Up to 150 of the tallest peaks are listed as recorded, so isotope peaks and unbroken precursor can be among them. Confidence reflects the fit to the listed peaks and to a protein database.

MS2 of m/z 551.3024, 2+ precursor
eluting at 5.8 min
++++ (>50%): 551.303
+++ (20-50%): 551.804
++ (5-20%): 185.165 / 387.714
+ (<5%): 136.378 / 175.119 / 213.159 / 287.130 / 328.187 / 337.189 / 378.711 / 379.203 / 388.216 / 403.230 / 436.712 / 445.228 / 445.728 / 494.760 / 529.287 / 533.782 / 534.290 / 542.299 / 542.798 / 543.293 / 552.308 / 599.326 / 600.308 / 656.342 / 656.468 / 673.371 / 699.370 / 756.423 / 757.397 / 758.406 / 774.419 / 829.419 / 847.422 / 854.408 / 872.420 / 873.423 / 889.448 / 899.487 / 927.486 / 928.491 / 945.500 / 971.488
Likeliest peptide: LVDTGGRVER
Conf.: 0.99
Molecular formula: C45H80N16O16
Calculated mass: 1100.5938 Da
Share of listed intensity explained: 97%
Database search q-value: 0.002
Species: Eubacterium maltosivorans
Ions assigned:
* 175.119 = y1
* 185.165 = a2
* 213.159 = b2
* 287.130 = y2-NH3
* 328.187 = b3
* 337.189 = y6^2+
* 378.711 = y7-H2O^2+
* 379.203 = y7-NH3^2+
* 387.714 = y7^2+
* 388.216 = y7^2+ M+1
* 403.230 = y3
* 436.712 = y8-NH3^2+
* 445.228 = y8^2+
* 445.728 = y8^2+ M+1
* 494.760 = y9^2+
* 542.299 = precursor-H2O^2+
* 542.798 = precursor-H2O^2+ M+1
* 551.303 = precursor^2+
* 551.804 = precursor^2+ M+1
* 552.308 = precursor^2+ M+2
* 599.326 = y5-NH3
* 656.342 = y6-NH3
* 673.371 = y6
* 699.370 = b7
* 757.397 = y7-NH3
* 758.406 = y7-NH3 M+1
* 774.419 = y7
* 872.420 = y8-NH3
* 873.423 = y8-NH3 M+1
* 889.448 = y8
* 899.487 = a9
* 927.486 = b9
* 928.491 = b9 M+1
* 971.488 = y9-NH3

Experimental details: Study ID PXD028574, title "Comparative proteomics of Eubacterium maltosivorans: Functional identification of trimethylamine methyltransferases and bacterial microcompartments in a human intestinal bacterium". Species sampled: Eubacterium maltosivorans. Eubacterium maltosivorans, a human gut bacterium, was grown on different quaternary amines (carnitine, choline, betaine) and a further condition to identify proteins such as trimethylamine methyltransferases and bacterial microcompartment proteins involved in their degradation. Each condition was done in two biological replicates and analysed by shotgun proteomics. The sample: material: cells; medium: basal medium with 2.5 g/L peptone and 2.5 g/L yeast extract; time: late exponential phase. Digested with trypsin. MS2 spectra: HCD, acquired on Orbitrap Exploris 480.